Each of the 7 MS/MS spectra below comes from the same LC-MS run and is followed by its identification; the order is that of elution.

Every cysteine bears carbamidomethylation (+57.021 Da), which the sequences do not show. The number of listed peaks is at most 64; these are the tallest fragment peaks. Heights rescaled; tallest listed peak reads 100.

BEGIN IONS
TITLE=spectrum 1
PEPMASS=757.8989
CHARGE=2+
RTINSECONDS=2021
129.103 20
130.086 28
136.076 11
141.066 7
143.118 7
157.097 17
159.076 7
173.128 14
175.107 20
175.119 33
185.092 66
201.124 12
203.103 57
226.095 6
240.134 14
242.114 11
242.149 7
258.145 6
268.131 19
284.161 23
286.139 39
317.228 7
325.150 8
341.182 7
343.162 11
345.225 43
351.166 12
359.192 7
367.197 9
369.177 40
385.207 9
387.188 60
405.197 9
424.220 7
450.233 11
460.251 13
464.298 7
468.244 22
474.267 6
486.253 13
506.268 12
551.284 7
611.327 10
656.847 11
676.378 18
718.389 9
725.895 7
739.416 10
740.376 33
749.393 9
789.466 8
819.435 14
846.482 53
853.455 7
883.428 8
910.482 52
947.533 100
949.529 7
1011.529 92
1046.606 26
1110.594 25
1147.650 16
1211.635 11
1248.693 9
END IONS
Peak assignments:
129.103 y1-H2O
130.086 y1-NH3
141.066 internal TG-H2O
159.076 internal TG
173.128 internal TV-CO
175.107 a2
185.092 b2-H2O
201.124 internal TV
203.103 b2
240.134 internal VTG-H2O
258.145 internal VTG
286.139 b3-H2O
317.228 y2
359.192 internal TVTG
387.188 b4-H2O
405.197 b4
464.298 y3
474.267 y8-CH4SO 2+
486.253 b5-H2O
506.268 y8 2+
611.327 y4
656.847 y11 2+
676.378 y5-CH4SO
725.895 p-CH4SO 2+
740.376 y5
749.393 p-NH3 2+
846.482 y7-CH4SO
853.455 y6
910.482 y7
947.533 y8-CH4SO
1011.529 y8
1110.594 y9
1147.650 y10-CH4SO
1211.635 y10
1248.693 y11-CH4SO
Suggested sequence: TTTTVTGIEM[+15.9949]FR[+14.0157]K
P(correct): 85%
Also possible: something unlisted [15%]
Modified residues: oxidation on M10 and methylation on R12
Explained intensity: 68%
Residues whose order the peaks leave open: R12-K13

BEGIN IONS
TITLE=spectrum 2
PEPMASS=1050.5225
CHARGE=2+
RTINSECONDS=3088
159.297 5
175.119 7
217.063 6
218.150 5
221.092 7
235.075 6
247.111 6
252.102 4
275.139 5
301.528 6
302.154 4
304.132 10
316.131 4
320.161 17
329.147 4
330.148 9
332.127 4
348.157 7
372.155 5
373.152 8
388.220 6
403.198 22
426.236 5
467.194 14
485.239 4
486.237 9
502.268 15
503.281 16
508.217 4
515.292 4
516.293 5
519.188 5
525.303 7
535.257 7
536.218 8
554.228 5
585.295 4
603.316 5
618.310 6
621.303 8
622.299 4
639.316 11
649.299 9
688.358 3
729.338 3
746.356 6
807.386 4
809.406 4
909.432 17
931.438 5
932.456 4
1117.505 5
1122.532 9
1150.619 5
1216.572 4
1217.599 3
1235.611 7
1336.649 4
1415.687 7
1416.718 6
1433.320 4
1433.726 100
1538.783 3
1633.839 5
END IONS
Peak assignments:
217.063 internal M[+15.9949]S-H2O
218.150 y2
221.092 b2
235.075 internal M[+15.9949]S
247.111 internal VM[+15.9949]
302.154 b3-H2O
304.132 internal GVM[+15.9949]
320.161 b3
330.148 internal M[+15.9949]SI-H2O
348.157 internal M[+15.9949]SI
403.198 b4-CH4SO
426.236 internal PTLN
467.194 b4
503.281 y5
525.303 internal PTLNV
536.218 b5-H2O
554.228 b5
603.316 b6-CH4SO
618.310 y6
649.299 b6-H2O
729.338 y7-NH3
746.356 y7
909.432 y8
1122.532 y10
1217.599 y11-H2O
1235.611 y11
1416.718 y13-NH3
1433.726 y13
1633.839 y15
Suggested sequence: YGVM[+15.9949]SIPTLNVYQN[+0.9840]GEVAK
P(correct): 99%
Modified residues: oxidation on M4 and deamidation on N14
Explained intensity: 64%
Residues whose order the peaks leave open: Y1-G2, P7-T8, N10-V11, G15-V17, A18-K19

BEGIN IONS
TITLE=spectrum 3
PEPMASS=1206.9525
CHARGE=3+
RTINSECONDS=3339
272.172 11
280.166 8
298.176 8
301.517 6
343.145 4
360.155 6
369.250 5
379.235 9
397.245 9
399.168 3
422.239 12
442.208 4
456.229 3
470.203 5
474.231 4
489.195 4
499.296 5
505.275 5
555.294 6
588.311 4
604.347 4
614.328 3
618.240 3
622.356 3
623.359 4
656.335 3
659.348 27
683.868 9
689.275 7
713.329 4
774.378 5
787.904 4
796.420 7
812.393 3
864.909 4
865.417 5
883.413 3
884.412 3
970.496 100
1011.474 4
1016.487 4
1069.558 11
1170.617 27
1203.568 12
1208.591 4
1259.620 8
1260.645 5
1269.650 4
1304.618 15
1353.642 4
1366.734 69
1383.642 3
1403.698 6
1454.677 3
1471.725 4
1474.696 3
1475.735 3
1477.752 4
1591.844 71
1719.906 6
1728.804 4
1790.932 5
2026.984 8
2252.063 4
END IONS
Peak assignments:
280.166 internal PVT-H2O
298.176 internal PVT
397.245 internal PVTV
399.168 internal PDW
422.239 internal PQPV
456.229 b4-H2O
470.203 internal PDWA
474.231 b4
555.294 b5-H2O
588.311 y6
622.356 internal PQPVTV
623.359 internal PQPVTV M+1
656.335 b6-H2O
659.348 y7
683.868 y14 2+
774.378 y8
787.904 y16-NH3 2+
796.420 y16 2+
864.909 b16 2+
865.417 b16 2+ M+1
970.496 y10
1069.558 y11
1170.617 y12
1259.620 b12
1366.734 y14
1454.677 b14-NH3
1471.725 b14
1477.752 y15-NH3
1591.844 y16
1719.906 y18
1728.804 b16
1790.932 y19
2026.984 b20
2252.063 b22
Suggested sequence: IVCTVTGN[+0.9840]GLKDPDWAVAGAPQPVTVPVDAAAAAER via the M+1 peak
P(correct): 90%
Modified residues: deamidation on N8
Explained intensity: 74%
Residues whose order the peaks leave open: I1-T4, V5-D12, P13-D14, W15-A16, G19-A20, P21-Q22, P23-V24, P27-V28, A31-R36

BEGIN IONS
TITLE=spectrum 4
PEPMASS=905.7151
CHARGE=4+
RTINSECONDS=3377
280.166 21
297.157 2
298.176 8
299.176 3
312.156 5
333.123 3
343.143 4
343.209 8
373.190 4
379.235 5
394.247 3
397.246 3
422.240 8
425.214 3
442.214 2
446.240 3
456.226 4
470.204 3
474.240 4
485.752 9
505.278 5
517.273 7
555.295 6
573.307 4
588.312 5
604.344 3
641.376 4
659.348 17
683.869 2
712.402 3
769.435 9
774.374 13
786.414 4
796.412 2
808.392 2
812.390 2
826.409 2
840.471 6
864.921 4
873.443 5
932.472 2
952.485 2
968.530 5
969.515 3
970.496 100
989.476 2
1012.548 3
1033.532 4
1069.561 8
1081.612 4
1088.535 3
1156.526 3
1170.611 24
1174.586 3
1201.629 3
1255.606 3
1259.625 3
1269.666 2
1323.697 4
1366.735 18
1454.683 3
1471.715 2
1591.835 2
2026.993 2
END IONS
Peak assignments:
280.166 internal PVT-H2O
297.157 internal APQ
298.176 internal PVT
312.156 internal PVD
373.190 b3
397.246 internal PVTV
422.240 internal PQPV
446.240 y4
456.226 b4-H2O
470.204 internal PDWA
474.240 b4
485.752 y10 2+
517.273 y5
555.295 b5-H2O
573.307 b5
588.312 y6
659.348 y7
683.869 y14 2+
774.374 y8
864.921 b16 2+
873.443 y9
952.485 y10-H2O
970.496 y10
1069.561 y11
1170.611 y12
1259.625 b12
1269.666 y13
1366.735 y14
1454.683 b14-NH3
1471.715 b14
1591.835 y16
2026.993 b20
Suggested sequence: IVCTVTGN[+0.9840]GLKDPDWAVAGAPQPVTVPVDAAAAAER via the M+2 peak
P(correct): 90%
Modified residues: deamidation on N8
Explained intensity: 72%
Residues whose order the peaks leave open: I1-C3, T6-D12, P13-D14, W15-A16, V17-A20, P21-Q22, A33-R36

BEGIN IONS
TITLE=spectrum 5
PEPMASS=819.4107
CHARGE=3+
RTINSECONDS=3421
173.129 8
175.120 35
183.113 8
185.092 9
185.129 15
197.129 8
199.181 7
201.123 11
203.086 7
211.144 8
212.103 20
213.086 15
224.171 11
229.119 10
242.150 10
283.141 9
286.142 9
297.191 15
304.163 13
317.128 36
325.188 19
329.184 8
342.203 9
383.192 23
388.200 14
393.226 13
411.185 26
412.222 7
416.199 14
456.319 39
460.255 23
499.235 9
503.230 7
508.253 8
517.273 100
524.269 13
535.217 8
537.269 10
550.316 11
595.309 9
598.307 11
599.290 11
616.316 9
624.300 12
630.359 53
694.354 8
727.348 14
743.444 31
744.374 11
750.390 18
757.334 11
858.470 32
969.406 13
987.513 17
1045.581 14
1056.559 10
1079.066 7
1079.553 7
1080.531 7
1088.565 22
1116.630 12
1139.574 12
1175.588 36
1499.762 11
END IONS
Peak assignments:
173.129 internal SL-CO
175.120 y1
183.113 internal SL-H2O
185.092 internal PD-CO
201.123 internal SL
203.086 b2
212.103 internal PGG
213.086 internal PD
229.119 internal DL
242.150 internal LQ
286.142 internal GVE
304.163 y2
317.128 b3
325.188 internal PGGL
329.184 internal SLQ
342.203 internal DLI
388.200 a4
412.222 internal PGGLS
416.199 b4
460.255 y4
503.230 b5
517.273 y5
537.269 internal PDPGGL
598.307 b6-H2O
599.290 b6-NH3
616.316 b6
630.359 y6
727.348 b7-NH3
743.444 y7
744.374 b7
750.390 y15 2+
858.470 y8
987.513 y9
1088.565 y10
1175.588 y11
1499.762 y15
Suggested sequence: MANVSLQPDPGGLSTEDLIGGVER via the M+1 peak
P(correct): 99%
Modified residues: none
Explained intensity: 66%
Residues whose order the peaks leave open: M1-A2, P8-D9, P10-L13, G21-V22

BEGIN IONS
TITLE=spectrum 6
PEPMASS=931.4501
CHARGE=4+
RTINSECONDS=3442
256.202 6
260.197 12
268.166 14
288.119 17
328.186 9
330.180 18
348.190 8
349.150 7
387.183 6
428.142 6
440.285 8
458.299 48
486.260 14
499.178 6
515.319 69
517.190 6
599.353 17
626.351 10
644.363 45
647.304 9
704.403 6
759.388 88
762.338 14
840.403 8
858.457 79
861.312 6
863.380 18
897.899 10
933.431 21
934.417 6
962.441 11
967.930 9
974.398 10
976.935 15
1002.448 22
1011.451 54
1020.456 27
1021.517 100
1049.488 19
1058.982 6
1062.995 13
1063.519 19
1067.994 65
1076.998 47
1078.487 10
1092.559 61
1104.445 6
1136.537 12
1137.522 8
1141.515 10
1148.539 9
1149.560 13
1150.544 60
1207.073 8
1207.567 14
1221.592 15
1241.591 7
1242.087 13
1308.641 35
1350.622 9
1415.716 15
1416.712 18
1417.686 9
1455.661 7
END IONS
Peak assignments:
260.197 y2
288.119 internal SEA
328.186 b3
330.180 internal SLF-H2O
348.190 internal SLF
440.285 y4-H2O
458.299 y4
486.260 b5
515.319 y5
626.351 y6-H2O
644.363 y6
759.388 y7
840.403 b16 2+
858.457 y8
897.899 b17 2+
933.431 b18 2+
967.930 b19-H2O 2+
976.935 b19 2+
1011.451 b20-H2O 2+
1020.456 b20 2+
1021.517 y9
1067.994 b21-H2O 2+
1076.998 b21 2+
1092.559 y10
1141.515 b22-H2O 2+
1150.544 b22 2+
1207.073 b23 2+
1207.567 b23 2+ M+1
1221.592 y11
1241.591 b24-H2O 2+
1242.087 b24-NH3 2+
1308.641 y12
1350.622 b26 2+
1455.661 b14
Suggested sequence: VLDSAIANAAHNYDHSDASSLFISEAYVDEGPTLK via the M+2 peak
P(correct): 99%
Modified residues: none
Explained intensity: 76%
Residues whose order the peaks leave open: V1-D3, S4-A5, I6-D14, H15-S16, P32-T33, L34-K35

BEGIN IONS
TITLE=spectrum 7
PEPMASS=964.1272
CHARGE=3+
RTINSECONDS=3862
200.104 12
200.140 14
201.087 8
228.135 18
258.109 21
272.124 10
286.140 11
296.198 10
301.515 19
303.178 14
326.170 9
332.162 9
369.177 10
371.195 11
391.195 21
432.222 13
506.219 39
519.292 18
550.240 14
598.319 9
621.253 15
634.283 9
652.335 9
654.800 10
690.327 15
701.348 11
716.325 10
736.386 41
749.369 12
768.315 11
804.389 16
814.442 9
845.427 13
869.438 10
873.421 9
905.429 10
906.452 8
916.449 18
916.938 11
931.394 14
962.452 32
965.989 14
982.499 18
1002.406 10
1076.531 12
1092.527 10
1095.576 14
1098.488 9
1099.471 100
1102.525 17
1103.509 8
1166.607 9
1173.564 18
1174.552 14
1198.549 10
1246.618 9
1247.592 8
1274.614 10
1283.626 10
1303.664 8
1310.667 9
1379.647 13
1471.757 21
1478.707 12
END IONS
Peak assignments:
286.140 internal DAV
332.162 internal PAY
391.195 y3
506.219 y4
550.240 y9 2+
621.253 y5
654.800 b12 2+
690.327 b13 2+
768.315 y6
931.394 y7
1002.406 y8
1092.527 b10
1099.471 y9
1198.549 y10
1379.647 b13
1478.707 b14
Suggested sequence: DAESYLGEKVTDAVITVPAYFN[+0.9840]DSER
P(correct): 90%
Modified residues: deamidation on N22
Explained intensity: 33%
Residues whose order the peaks leave open: D1-V10, T11-D12, I15-T16, S24-R26

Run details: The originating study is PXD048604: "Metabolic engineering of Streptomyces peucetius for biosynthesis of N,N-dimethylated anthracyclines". Sample origin: Streptomyces peucetius subsp. caesius. Proteins were digested with trypsin. Precursors were fragmented using HCD; instrument: Q Exactive HF.